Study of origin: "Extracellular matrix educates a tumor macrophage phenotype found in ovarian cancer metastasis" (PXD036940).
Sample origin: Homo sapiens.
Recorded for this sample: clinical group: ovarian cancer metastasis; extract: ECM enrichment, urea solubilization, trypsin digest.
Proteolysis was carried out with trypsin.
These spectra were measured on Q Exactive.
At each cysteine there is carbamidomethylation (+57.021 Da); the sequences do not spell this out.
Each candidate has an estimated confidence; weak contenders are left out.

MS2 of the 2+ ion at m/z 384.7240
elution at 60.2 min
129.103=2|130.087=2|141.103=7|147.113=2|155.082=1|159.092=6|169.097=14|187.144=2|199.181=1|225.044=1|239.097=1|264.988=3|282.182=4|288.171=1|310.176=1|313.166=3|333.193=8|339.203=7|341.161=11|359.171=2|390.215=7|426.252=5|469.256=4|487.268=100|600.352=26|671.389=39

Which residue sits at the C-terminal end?
Lysine, symbol K.

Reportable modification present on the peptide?
No, none.

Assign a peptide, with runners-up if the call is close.
PALPGWK
Confidence in the match: secure

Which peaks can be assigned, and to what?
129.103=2 y1-H2O+|130.087=2 y1-NH3+|141.103=7 a2+|147.113=2 y1+|155.082=1 PG internal|159.092=6 Imm-W|169.097=14 b2+|187.144=2 ?|199.181=1 ?|225.044=1 ?|239.097=1 ?|264.988=3 ?|282.182=4 b3+|288.171=1 ?|310.176=1 ?|313.166=3 ?|333.193=8 y2+|339.203=7 ALPG internal|341.161=11 PGW internal|359.171=2 ?|390.215=7 y3+|426.252=5 ?|469.256=4 y4-H2O+|487.268=100 y4+|600.352=26 y5+|671.389=39 y6+

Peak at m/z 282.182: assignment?
Identity of m/z 282.182: b3+ - the first 3 residues (PAL), charge 1+.